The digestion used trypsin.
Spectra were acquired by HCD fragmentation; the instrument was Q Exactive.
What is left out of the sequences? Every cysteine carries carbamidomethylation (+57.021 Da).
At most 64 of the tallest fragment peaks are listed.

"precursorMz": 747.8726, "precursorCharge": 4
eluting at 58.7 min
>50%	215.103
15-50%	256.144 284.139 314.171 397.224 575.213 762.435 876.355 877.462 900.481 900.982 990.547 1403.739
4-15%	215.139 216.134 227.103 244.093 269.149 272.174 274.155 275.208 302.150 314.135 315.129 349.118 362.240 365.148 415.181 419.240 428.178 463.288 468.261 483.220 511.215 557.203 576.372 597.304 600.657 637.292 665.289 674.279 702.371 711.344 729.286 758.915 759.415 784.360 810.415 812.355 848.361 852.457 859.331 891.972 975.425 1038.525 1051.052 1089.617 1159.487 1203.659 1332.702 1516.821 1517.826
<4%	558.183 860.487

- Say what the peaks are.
  y2 +KK = 275.208, y3 +S = 362.240, y4 +T = 463.288, y5 +L = 576.372, y7 +GE = 762.435, y8 +D = 877.462, y9 +L = 990.547, y10 +V = 1089.617, y11 +N = 1203.659, y12 +E = 1332.702, y13 +A = 1403.739, y13++ = 702.371, y14 +L = 1516.821, y14++ = 758.915, y16++ +PW = 900.481, y16+++ = 600.657, y19++ +PGF = 1051.052, b2 +DV = 215.103, b3 +V = 314.171, y16-NH3++ = 891.972, internal LT = 215.139, internal SK = 216.134, internal PE = 227.103, internal EN = 244.093, internal PW-CO = 256.144, internal PW = 284.139, internal PGF = 302.150, internal PES = 314.135, internal AEN = 315.129, internal SNM[Oxidation] = 349.118, internal PWL = 397.224, internal LDGE = 415.181, internal PESN = 428.178, internal PWLA = 468.261, internal PESNM[Oxidation] = 575.213, internal PWLAE = 597.304, internal PWLAEN = 711.344, y14++ isotope = 759.415, y16++ isotope = 900.982, y14 isotope = 1517.826

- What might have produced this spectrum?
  {"DVVPESNM[Oxidation]PGFPWLAENVLDGELTSKK": "high"}

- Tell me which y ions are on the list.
  y2, y3, y4, y5, y7, y8, y9, y10, y11, y12, y13, y14, y16 and y19.